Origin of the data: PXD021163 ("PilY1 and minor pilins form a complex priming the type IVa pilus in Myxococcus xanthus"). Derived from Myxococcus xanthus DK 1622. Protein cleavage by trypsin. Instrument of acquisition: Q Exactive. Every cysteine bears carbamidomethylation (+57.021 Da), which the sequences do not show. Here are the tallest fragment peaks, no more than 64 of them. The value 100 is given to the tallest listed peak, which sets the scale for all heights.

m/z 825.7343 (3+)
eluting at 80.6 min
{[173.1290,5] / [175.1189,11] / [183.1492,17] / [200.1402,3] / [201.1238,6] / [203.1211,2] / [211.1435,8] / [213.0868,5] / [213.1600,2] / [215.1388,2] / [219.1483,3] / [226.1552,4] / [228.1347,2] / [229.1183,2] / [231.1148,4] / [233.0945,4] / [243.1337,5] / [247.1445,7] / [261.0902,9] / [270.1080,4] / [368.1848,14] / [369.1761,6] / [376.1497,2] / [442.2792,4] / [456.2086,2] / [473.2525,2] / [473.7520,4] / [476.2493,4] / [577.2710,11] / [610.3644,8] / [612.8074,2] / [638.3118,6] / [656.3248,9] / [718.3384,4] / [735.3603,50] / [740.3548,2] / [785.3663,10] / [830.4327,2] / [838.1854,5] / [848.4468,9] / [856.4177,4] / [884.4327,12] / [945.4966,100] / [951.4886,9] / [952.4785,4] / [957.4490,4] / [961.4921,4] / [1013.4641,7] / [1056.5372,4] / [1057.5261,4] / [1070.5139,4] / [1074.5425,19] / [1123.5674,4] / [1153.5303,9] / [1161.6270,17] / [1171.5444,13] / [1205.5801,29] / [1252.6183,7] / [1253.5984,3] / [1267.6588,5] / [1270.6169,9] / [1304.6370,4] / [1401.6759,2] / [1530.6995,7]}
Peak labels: y1 (175.12), y5 (638.31), y6 (735.36), y6 2+ (368.18), y7 (848.45), y8 (945.50), y8 2+ (473.25), y9 (1074.54), y10 (1205.58), y11 (1304.64), b2 (226.16), b4 (456.21), b6 (656.32), b7 (785.37), b8 (884.43), b11 (1171.54), b12 (1270.62), b14 (1530.70), y6-NH3 (718.34), y9-H2O (1056.54), b11-H2O (1153.53), b11-H2O 2+ (577.27), b12-NH3 (1253.60), int SI-CO (173.13), int PL-CO (183.15), int SI (201.12), int VM-CO (203.12), int PL (211.14), int IE-CO (215.14), int EV (229.12), int VM (231.11), int ME-CO (233.09), int IE (243.13), int ME (261.09)
Best candidate: PKDDSIEVEGTVMEPLPNAMFR - 99%
Modifications: none | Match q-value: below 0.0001 | Source protein: Translation initiation factor IF-1 (infA, Q1D753) | Position in protein: 2-23 | Observed mass: 2474.181 Da | Order not fixed by the main ion series: P1-K2, S5-I6, E9-T11, N18-F21